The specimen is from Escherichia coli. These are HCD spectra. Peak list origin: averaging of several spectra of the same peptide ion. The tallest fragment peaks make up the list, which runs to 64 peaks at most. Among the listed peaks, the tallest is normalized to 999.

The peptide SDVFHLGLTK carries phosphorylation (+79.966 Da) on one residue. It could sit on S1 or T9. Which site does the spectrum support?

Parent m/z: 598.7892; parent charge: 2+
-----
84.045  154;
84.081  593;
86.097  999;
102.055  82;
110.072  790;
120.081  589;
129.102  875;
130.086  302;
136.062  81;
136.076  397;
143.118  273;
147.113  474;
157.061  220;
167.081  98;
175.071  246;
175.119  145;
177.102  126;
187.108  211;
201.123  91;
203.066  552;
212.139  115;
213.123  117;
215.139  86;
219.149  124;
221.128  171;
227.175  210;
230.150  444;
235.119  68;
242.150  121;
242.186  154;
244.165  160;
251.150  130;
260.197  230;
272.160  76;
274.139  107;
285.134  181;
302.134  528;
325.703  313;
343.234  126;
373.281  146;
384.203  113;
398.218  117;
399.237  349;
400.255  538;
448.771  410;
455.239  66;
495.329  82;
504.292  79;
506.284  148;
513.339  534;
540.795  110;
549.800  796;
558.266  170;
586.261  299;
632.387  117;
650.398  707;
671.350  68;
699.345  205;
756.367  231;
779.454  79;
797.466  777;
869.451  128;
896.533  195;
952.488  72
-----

The modification is on T9: SDVFHLGLT(ph)K. T9 fits b2 at 203.066, b3 at 302.134 and b5 at 586.261; the alternative, S1, fails to.

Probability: 0.99
Explained peaks:
ion	m/z
immonium K-NH3	84.08
immonium L/I	86.10
immonium H	110.07
immonium F	120.08
y1-H2O	129.10
y1-NH3	130.09
y1	147.11
a2	175.07
b2	203.07
y2-H3PO4	230.15
internal HL	251.15
a3	274.14
internal FH	285.13
b3	302.13
y6-H3PO4++	325.70
y3-H3PO4	343.23
internal VFH	384.20
internal FHL	398.22
y7-H3PO4++	399.24
y4-H3PO4	400.26
y8-H3PO4++	448.77
internal FHLG	455.24
y9-H3PO4++	506.28
y5-H3PO4	513.34
parent-H3PO4++	549.80
a5	558.27
b5	586.26
y6-H3PO4	650.40
a6	671.35
b6	699.35
b7	756.37
y7-H3PO4	797.47
b8	869.45
y8-H3PO4	896.53
b9-H3PO4	952.49